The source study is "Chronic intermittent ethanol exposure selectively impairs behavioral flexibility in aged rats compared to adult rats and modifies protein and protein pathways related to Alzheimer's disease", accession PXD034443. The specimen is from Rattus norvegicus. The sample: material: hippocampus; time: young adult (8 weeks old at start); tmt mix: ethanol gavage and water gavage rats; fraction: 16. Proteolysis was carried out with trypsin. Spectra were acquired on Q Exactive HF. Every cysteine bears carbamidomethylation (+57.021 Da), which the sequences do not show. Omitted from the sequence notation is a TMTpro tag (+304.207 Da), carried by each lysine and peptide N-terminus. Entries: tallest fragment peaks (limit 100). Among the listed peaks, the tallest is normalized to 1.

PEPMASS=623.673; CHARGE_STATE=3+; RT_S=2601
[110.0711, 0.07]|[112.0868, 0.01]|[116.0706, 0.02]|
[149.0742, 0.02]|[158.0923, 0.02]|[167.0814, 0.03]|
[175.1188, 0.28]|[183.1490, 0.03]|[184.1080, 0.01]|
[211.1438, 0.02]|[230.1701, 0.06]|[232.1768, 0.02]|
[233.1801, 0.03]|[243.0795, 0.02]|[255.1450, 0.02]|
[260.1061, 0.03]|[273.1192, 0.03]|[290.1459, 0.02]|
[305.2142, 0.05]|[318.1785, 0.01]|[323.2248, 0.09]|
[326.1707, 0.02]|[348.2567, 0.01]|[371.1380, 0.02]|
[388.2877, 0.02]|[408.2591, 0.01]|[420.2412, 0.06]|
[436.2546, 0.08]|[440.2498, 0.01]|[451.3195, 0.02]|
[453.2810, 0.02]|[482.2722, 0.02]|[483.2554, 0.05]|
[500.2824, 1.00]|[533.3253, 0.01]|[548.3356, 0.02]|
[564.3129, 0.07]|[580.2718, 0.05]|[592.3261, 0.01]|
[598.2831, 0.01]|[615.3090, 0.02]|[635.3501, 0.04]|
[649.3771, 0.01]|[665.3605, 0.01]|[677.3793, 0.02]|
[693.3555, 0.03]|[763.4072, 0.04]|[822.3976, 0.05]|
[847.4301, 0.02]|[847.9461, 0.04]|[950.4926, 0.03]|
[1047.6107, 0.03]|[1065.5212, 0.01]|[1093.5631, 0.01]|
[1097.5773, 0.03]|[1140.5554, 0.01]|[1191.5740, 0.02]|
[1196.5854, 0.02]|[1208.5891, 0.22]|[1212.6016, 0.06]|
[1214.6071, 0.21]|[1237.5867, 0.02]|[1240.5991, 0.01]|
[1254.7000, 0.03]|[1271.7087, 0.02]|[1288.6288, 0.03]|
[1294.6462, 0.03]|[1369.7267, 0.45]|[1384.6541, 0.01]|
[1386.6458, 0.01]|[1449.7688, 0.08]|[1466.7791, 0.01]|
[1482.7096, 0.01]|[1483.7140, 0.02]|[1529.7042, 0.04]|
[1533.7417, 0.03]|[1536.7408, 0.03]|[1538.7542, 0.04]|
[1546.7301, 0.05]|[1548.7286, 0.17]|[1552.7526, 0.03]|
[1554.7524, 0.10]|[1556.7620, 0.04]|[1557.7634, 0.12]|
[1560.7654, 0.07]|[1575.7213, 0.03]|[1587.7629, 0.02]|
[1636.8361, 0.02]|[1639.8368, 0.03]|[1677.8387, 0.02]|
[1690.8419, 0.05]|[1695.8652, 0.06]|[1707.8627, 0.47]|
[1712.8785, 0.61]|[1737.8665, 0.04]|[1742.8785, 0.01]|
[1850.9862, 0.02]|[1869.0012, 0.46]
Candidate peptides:
* DCLEKDPIDR	99%
Elemental formula: C67[13C]14H135N17[15N]4O26S; Theoretical neutral mass: 1867.9959 Da; Share of listed intensity explained: 43%; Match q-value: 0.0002; Protein: Rap guanine nucleotide exchange factor 2 (Rapgef2, F1M386); Position in protein: 109-118; Measured neutral mass: 1867.997 Da; Order not shown by the fragments: none
Peak identities: 112.09 is immonium R-NH3, 158.09 is y1-NH3+, 175.12 is y1+, 273.12 is y2-NH3+, 290.15 is y2+, 305.21 is intact tag, 326.17 is int DPI, 420.24 is b1+, 482.27 is y4-H2O+, 483.26 is y4-NH3+, 500.28 is y4+, 580.27 is b2+, 598.28 is y5-NH3+, 615.31 is y5+, 665.36 is a3+, 677.38 is int EKD, 693.36 is b3+, 822.40 is b4+, 847.95 is b9++, 1047.61 is y6+, 1254.70 is b5+, 1369.73 is b6+, 1449.77 is y9+, 1466.78 is b7+, 1869.00 is parent+